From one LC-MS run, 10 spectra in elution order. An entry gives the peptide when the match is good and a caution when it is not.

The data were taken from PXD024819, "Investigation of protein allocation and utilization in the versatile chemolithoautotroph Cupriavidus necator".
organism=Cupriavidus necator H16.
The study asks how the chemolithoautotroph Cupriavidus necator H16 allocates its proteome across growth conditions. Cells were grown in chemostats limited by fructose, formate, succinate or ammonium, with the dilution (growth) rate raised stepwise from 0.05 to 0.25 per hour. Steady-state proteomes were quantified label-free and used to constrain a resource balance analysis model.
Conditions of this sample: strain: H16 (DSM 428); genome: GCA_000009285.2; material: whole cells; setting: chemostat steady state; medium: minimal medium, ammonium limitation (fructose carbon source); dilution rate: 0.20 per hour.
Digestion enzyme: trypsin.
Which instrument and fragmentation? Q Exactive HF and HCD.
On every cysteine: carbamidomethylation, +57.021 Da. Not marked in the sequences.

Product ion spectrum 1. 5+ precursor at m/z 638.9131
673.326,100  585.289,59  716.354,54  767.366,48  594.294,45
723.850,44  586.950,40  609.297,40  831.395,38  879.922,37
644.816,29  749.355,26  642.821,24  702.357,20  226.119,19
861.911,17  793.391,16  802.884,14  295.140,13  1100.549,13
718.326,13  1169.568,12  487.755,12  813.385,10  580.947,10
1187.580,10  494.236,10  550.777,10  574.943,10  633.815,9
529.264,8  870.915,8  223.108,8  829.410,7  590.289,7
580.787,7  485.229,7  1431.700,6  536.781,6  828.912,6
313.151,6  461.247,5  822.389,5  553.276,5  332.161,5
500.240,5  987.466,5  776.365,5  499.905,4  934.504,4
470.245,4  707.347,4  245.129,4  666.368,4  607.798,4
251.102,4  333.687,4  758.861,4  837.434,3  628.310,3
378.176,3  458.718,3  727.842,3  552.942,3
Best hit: VETHNHPTAISPFPGASTGAGGEIRDEGATGR isolated at M+1 [high]
Backbone bonds with an ion: 18 of 31
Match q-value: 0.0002
Organism: Cupriavidus necator
Residues the ladder does not order: V1-H6, P7-T8, G22-E23, I24-D26, G28-R32
Fragment ions: 673.326 = y14++, 585.289 = b11-H2O++, 716.354 = b13++, 767.366 = y16++, 594.294 = b11++, 723.850 = y15++, 586.950 = y19+++, 609.297 = y12++, 831.395 = y18++, 879.922 = y19++, 644.816 = y13++, 642.821 = b12++, 226.119 = int(PGA), 793.391 = b15++, 802.884 = y17++, 1100.549 = b10, 718.326 = b6, 1169.568 = b11-H2O, 487.755 = y9++, 1187.580 = b11, 494.236 = b9++, 550.777 = b10++, 633.815 = b12-H2O++, 529.264 = b15+++, 870.915 = y19-H2O++, 829.410 = b16++ iso1, 590.289 = y6, 580.787 = y11++, 485.229 = b9-H2O++, 1431.700 = b13, 828.912 = b16++, 313.151 = int(PGAS), 461.247 = y5, 822.389 = y18-H2O++, 553.276 = b16+++ iso1, 332.161 = int(SPF), 987.466 = b9, 707.347 = b13-H2O++, 245.129 = int(PF), 458.718 = b8++, 552.942 = b16+++

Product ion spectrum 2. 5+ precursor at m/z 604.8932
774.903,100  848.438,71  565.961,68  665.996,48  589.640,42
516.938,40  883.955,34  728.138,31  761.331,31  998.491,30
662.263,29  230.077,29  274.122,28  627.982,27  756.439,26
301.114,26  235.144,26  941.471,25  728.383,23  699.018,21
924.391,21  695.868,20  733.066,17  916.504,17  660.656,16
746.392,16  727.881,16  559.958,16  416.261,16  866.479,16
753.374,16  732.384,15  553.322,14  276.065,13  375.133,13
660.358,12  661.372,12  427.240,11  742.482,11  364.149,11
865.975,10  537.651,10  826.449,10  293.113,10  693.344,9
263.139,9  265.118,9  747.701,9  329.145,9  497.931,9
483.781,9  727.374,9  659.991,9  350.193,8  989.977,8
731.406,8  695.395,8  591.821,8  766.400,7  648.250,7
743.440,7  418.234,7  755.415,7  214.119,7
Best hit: MAALCDVYVNDAFGTAHRAEATTHGIAR isolated at M+2 [high]
Backbone bonds with an ion: 16 of 27
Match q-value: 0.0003
Residues the ladder does not order: M1-A3, L4-D6, A16-H17, R18-E20, G25-R28
Fragment ions: 774.903 = y15++, 848.438 = y16++, 565.961 = y16+++, 665.996 = y19+++, 589.640 = y17+++, 516.938 = y15+++, 883.955 = y17++, 761.331 = b7, 998.491 = y19++, 662.263 = b6, 230.077 = int(ND), 274.122 = b3, 627.982 = y18+++, 301.114 = int(NDA), 235.144 = int(VY-CO), 941.471 = y18++, 699.018 = y20+++, 924.391 = b8, 695.868 = y13++, 746.392 = y14++, 416.261 = y4, 753.374 = y21+++, 553.322 = y5, 276.065 = int(CD), 375.133 = int(CDV), 826.449 = y8, 263.139 = int(VY), 329.145 = int(VND), 497.931 = y14+++, 989.977 = y19-NH3++, 591.821 = y11++, 755.415 = y7, 214.119 = int(VN)

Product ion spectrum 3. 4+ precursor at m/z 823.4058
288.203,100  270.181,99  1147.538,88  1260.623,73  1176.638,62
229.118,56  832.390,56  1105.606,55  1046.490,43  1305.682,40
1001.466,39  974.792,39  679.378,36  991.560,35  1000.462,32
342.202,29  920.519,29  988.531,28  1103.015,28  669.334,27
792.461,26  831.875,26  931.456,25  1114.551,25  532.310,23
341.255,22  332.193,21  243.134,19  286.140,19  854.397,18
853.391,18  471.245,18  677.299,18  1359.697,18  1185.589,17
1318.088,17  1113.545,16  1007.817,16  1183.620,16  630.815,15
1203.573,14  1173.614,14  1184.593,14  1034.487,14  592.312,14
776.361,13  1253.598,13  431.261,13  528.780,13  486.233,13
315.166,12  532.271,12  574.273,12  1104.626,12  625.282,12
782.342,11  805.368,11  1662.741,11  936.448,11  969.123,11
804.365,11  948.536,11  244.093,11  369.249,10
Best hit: LGVVN(deam)GLMTTVHSYTNDQVLTDVYHEDLR [fairly high]
Backbone bonds with an ion: 15 of 28
Organism: Cupriavidus necator
Residues the ladder does not order: L1-V3, G6-M8, T9-V11, S13-Q18, E26-D27, L28-R29
Fragment ions: 288.203 = y2, 270.181 = b3, 1147.538 = y9, 1260.623 = y10, 229.118 = int(DL), 832.390 = y6, 1046.490 = y8, 974.792 = y25+++, 1103.015 = y18++, 669.334 = y5, 931.456 = y7, 1114.551 = b21-NH3++, 341.255 = a4, 286.140 = int(N(deam)GL), 1359.697 = y11, 1007.817 = y26+++, 630.815 = y10++, 1034.487 = y17++, 1253.598 = y21++, 532.271 = y4, 574.273 = y9++, 936.448 = y24+++, 244.093 = int(DQ), 369.249 = b4

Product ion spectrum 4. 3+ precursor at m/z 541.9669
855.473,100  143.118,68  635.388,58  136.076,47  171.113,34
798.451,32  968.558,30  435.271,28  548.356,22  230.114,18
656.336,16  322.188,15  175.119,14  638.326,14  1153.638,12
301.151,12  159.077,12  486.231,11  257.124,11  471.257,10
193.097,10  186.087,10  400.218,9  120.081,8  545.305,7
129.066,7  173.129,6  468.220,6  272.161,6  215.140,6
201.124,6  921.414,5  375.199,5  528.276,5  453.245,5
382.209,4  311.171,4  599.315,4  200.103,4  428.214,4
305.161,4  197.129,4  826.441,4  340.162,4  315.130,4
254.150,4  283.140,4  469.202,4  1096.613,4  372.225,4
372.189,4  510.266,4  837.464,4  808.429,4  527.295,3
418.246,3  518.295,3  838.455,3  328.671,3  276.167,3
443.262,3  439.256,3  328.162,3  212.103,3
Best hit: AVTGAAGQIGYSLLFR [high]
Backbone bonds with an ion: 13 of 15
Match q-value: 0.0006
Organism: Cupriavidus necator
Residues the ladder does not order: A1-V2, G4-A5
Fragment ions: 855.473 = y7, 143.118 = a2, 635.388 = y5, 136.076 = imm. Y, 171.113 = b2, 798.451 = y6, 968.558 = y8, 435.271 = y3, 548.356 = y4, 230.114 = int(TGA), 656.336 = b8, 322.188 = y2, 175.119 = y1, 638.326 = b8-H2O, 1153.638 = y10, 301.151 = int(TGAA), 159.077 = int(TG), 257.124 = int(AGQ), 471.257 = b6, 186.087 = int(GQ), 400.218 = b5, 120.081 = imm. F, 129.066 = int(GA), 173.129 = int(VT-CO), 272.161 = b3, 201.124 = int(VT), 528.276 = b7, 453.245 = b6-H2O, 382.209 = b5-H2O, 311.171 = b4-H2O, 200.103 = int(GAA), 305.161 = y2-NH3, 826.441 = b10, 254.150 = b3-H2O, 1096.613 = y9, 372.225 = a5, 510.266 = b7-H2O, 837.464 = y7-H2O, 808.429 = b10-H2O, 418.246 = y3-NH3, 443.262 = a6, 328.162 = int(AAGQ), 212.103 = int(TGA-H2O)

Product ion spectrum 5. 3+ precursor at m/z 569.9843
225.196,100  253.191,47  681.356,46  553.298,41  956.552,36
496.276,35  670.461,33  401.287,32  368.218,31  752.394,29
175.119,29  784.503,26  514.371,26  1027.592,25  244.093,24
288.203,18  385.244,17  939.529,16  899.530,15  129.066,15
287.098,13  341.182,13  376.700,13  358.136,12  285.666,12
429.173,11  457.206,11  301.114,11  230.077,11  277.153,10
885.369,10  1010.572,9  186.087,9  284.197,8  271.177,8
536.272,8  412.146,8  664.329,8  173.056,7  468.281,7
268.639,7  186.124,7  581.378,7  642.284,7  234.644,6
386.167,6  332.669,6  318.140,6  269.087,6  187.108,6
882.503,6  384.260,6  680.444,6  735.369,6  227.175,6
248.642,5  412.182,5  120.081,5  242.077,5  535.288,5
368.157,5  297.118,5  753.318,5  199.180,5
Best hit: (+26)-LLDQGQAGDNVGLLLR [medium]
Fragment ions: 225.196 = a2, 253.191 = b2, 681.356 = b6, 553.298 = b5, 956.552 = y9, 496.276 = b4, 670.461 = y6, 401.287 = y3, 368.218 = b3, 752.394 = b7, 175.119 = y1, 784.503 = y7, 514.371 = y4, 1027.592 = y10, 244.093 = int(DQ), 288.203 = y2, 939.529 = y9-NH3, 899.530 = y8, 129.066 = int(AG), 287.098 = int(GDN), 358.136 = int(AGDN), 429.173 = int(DQGQ), 301.114 = int(DQG), 230.077 = int(DN), 1010.572 = y10-NH3, 186.087 = int(QG), 284.197 = int(GLL), 271.177 = y2-NH3, 536.272 = b5-NH3, 664.329 = b6-NH3, 173.056 = int(GD), 468.281 = a4, 386.167 = int(GDNV), 882.503 = y8-NH3, 384.260 = y3-NH3, 735.369 = b7-NH3, 227.175 = int(LL), 535.288 = b5-H2O, 199.180 = int(LL-CO)

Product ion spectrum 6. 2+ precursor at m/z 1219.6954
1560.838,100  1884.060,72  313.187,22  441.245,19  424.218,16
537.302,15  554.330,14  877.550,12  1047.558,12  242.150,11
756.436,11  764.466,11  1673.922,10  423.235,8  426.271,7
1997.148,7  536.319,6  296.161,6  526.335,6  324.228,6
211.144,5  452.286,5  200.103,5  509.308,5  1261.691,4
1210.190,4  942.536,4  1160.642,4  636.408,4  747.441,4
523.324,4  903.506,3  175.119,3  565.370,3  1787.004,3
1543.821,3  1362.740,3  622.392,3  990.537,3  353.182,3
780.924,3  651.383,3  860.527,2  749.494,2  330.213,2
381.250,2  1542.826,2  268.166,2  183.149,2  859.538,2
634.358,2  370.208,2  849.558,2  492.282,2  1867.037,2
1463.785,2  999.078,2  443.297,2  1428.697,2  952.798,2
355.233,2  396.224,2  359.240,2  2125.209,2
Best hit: QALQLPLLPTTTIGSFPQTAAIR isolated at M+1 [high]
Backbone bonds with an ion: 17 of 22
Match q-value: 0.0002
Organism: Cupriavidus necator
Residues the ladder does not order: Q1-A2, P17-A20, A21-I22
Fragment ions: 1560.838 = y15, 1884.060 = y18, 313.187 = b3, 441.245 = b4, 424.218 = b4-NH3, 537.302 = b5-NH3, 554.330 = b5, 877.550 = b8, 1047.558 = y10, 242.150 = int(LQ), 756.436 = y7, 764.466 = b7, 1673.922 = y16, 423.235 = b4-H2O, 426.271 = int(ALQL), 1997.148 = y19, 536.319 = b5-H2O, 296.161 = b3-NH3, 526.335 = a5, 324.228 = int(LPL), 211.144 = int(LP), 452.286 = int(LQLP), 200.103 = b2, 1261.691 = y12, 1210.190 = precursor-H2O++, 942.536 = y18++, 1160.642 = y11, 747.441 = b7-NH3, 903.506 = y8, 175.119 = y1, 1787.004 = y17, 1543.821 = y15-NH3, 1362.740 = y13, 990.537 = y9, 780.924 = y15++, 651.383 = b6, 860.527 = b8-NH3, 1542.826 = y15-H2O, 183.149 = int(LP-CO), 859.538 = b8-H2O, 634.358 = b6-NH3, 849.558 = a8, 1867.037 = y18-NH3, 1463.785 = y14, 999.078 = y19++, 355.233 = int(LQL), 359.240 = y3, 2125.209 = y20

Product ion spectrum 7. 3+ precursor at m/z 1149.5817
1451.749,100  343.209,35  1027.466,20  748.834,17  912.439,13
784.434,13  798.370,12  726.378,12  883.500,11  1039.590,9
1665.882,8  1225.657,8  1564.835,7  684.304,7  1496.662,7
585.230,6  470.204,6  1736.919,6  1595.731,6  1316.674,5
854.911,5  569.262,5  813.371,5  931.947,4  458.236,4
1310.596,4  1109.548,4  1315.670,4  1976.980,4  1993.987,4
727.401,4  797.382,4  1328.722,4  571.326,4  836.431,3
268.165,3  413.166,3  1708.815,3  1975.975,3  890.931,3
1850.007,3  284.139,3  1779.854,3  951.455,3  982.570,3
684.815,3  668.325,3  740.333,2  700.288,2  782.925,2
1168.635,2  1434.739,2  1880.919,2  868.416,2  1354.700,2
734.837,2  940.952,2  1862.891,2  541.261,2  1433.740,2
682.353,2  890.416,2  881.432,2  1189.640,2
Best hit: TWGHSMLVDPWGEVLATLPEGEGVVGGVIDPAR isolated at M+2 [high]
Backbone bonds with an ion: 21 of 32
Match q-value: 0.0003
Organism: Cupriavidus necator
Residues the ladder does not order: T1-M6, P10-W11, G12-E13, G26-V28, P31-R33
Fragment ions: 1451.749 = y15, 343.209 = y3, 1027.466 = b9, 748.834 = b13++, 912.439 = b8, 784.434 = y8, 798.370 = b14++, 726.378 = y15++, 883.500 = y9, 1039.590 = y11, 1665.882 = y17, 1225.657 = y13, 1564.835 = y16, 1496.662 = b13, 470.204 = int(PWGE), 1736.919 = y18, 1595.731 = b14, 1316.674 = y26++, 854.911 = b15++, 813.371 = b7, 931.947 = b17-H2O++, 458.236 = y4, 1310.596 = b11, 1976.980 = b18-H2O iso1, 1993.987 = b18, 571.326 = y5, 413.166 = int(PEGE), 1708.815 = b15, 1975.975 = b18-H2O, 1850.007 = y19, 284.139 = int(PW), 1779.854 = b16, 982.570 = y10, 700.288 = b6, 782.925 = y16++, 1168.635 = y12, 1434.739 = y15-H2O iso1, 1354.700 = y14, 940.952 = b17++, 1862.891 = b17-H2O, 1433.740 = y15-H2O, 682.353 = int(PWGEVL), 881.432 = b16-H2O++

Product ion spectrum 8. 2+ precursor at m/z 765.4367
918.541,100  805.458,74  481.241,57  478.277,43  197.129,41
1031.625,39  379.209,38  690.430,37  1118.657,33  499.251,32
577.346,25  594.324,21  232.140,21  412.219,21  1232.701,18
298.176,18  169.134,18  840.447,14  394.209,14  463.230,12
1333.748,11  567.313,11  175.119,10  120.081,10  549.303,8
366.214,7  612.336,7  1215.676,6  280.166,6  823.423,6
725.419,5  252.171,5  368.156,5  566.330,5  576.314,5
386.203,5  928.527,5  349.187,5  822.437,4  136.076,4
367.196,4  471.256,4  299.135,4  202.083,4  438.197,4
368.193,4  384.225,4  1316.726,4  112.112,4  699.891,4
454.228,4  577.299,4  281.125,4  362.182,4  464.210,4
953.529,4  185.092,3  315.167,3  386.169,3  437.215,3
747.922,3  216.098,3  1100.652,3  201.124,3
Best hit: (+26)-LGTNSLLDLVVFGR [fairly high]
Backbone bonds with an ion: 12 of 13
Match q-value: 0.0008
Organism: Cupriavidus necator
Residues the ladder does not order: L1-G2
Fragment ions: 918.541 = y8, 805.458 = y7, 481.241 = b5-H2O, 478.277 = y4, 197.129 = b2, 1031.625 = y9, 379.209 = y3, 690.430 = y6, 1118.657 = y10, 499.251 = b5, 577.346 = y5, 594.324 = b6-H2O, 232.140 = y2, 412.219 = b4, 1232.701 = y11, 298.176 = b3, 169.134 = a2, 840.447 = b8, 394.209 = b4-H2O, 1333.748 = y12, 175.119 = y1, 120.081 = imm. F, 612.336 = b6, 1215.676 = y11-NH3, 280.166 = b3-H2O, 823.423 = b8-NH3, 725.419 = b7, 822.437 = b8-H2O, 471.256 = a5, 202.083 = int(NS), 384.225 = a4, 1316.726 = y12-NH3, 112.112 = a1, 362.182 = y3-NH3, 953.529 = b9, 315.167 = int(NSL), 216.098 = int(TN), 1100.652 = y10-H2O, 201.124 = int(SL)

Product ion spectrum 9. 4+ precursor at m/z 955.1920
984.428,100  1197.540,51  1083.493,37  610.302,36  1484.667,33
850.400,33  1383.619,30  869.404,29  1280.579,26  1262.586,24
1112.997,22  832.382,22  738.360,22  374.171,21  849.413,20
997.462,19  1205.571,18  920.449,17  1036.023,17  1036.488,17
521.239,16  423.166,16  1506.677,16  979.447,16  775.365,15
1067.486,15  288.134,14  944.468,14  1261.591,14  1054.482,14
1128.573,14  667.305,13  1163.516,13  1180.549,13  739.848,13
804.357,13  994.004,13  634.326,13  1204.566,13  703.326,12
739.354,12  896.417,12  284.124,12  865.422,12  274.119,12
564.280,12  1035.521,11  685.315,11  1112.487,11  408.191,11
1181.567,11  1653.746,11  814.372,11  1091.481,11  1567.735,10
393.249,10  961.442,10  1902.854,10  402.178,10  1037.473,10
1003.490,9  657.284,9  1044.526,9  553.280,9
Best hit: STGLGDTAFFGPEPEFFIFDGVTWNVDMQGCFVK isolated at M+2 [high]
Backbone bonds with an ion: 18 of 33
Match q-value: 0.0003
Organism: Cupriavidus necator
Residues the ladder does not order: S1-A8, P12-E13, P14-E15, F17-I18, F19-V22, F32-K34
Fragment ions: 984.428 = y8, 1197.540 = y10, 1083.493 = y9, 610.302 = y5, 1484.667 = y12, 850.400 = b9, 1383.619 = y11, 869.404 = y7, 1280.579 = b13, 832.382 = b9-H2O, 738.360 = y6, 374.171 = int(PEF), 997.462 = b10, 521.239 = int(PEFF), 1506.677 = b15, 979.447 = b10-H2O, 288.134 = int(TW), 1054.482 = b11, 634.326 = int(PEFFI), 703.326 = b8, 284.124 = int(GPE), 685.315 = b8-H2O, 1653.746 = b16, 393.249 = y3, 1902.854 = y16, 402.178 = int(TWN), 553.280 = y4

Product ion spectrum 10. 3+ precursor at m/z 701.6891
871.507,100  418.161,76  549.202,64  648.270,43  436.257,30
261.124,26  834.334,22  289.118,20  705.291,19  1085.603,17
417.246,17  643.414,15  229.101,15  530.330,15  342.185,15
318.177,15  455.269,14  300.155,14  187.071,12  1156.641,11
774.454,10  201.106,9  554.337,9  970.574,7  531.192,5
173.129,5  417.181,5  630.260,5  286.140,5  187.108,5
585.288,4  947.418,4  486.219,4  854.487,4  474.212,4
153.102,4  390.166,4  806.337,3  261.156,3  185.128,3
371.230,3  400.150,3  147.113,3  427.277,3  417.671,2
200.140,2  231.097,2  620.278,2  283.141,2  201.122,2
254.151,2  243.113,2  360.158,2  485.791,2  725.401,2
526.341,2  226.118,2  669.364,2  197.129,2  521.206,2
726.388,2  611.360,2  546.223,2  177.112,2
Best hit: (+26)-DFEMVGEIADVPMILVGNK [fairly high]
Backbone bonds with an ion: 17 of 18
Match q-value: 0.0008
Organism: Cupriavidus necator
Residues the ladder does not order: D1-F2
Fragment ions: 871.507 = y8, 418.161 = b3, 549.202 = b4, 648.270 = b5, 436.257 = y8++, 261.124 = a2, 834.334 = b7, 289.118 = b2, 705.291 = b6, 1085.603 = y10, 417.246 = y4, 643.414 = y6, 229.101 = int(PM), 530.330 = y5, 342.185 = int(PMI), 318.177 = y3, 455.269 = int(PMIL), 300.155 = int(GEI), 187.071 = int(GE), 1156.641 = y11, 774.454 = y7, 201.106 = int(PM-CO), 554.337 = int(PMILV), 970.574 = y9, 531.192 = b4-H2O, 417.181 = int(EMVG), 630.260 = b5-H2O, 286.140 = int(VGE), 947.418 = b8, 854.487 = y8-NH3, 390.166 = a3, 806.337 = a7, 261.156 = y2, 185.128 = int(IA), 400.150 = b3-H2O, 147.113 = y1, 620.278 = a5, 360.158 = int(EMV), 485.791 = y9++, 197.129 = int(VP), 521.206 = a4, 611.360 = int(PMILVG)